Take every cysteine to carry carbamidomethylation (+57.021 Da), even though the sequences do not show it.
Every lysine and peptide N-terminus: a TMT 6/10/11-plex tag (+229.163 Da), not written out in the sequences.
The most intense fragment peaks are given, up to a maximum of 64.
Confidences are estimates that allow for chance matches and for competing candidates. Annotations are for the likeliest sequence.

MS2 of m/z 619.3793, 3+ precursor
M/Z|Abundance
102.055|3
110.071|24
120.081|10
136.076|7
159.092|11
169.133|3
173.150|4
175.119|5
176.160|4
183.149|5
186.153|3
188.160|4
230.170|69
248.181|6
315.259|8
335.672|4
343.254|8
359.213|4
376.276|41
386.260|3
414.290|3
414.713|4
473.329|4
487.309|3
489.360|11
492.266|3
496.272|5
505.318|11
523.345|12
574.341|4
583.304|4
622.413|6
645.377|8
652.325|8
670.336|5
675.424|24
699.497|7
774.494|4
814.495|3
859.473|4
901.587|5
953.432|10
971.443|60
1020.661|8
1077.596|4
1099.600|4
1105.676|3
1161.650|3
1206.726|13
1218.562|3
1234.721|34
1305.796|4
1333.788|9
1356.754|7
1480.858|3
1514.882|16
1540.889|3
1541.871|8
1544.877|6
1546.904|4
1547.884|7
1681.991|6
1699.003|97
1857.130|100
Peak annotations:
230.170  tag ion
376.276  y1
1234.721  b8
1206.726  a8
523.345  y2
120.081  immonium F
1333.788  b9
343.254  b1
315.259  a1
622.413  y3
901.587  b5
1099.600  y8
1305.796  a9
102.055  immonium E
1480.858  b10
1105.676  b7
Interpretation: IGKGSFGEVFK
Confidence: 0.99
Precursor error: -0.8 ppm | Matched intensity: 30% | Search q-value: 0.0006 | Precursor neutral mass: 1855.116 Da | Order not shown by the fragments: G2-K3, G4-S5, F6-G7

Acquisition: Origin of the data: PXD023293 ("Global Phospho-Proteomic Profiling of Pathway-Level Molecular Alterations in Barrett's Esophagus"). The sample comes from Homo sapiens. Digest: trypsin. Tandem mass spectra were obtained on Q Exactive HF-X. Charge deconvolution was applied to those fragments whose charge was readable.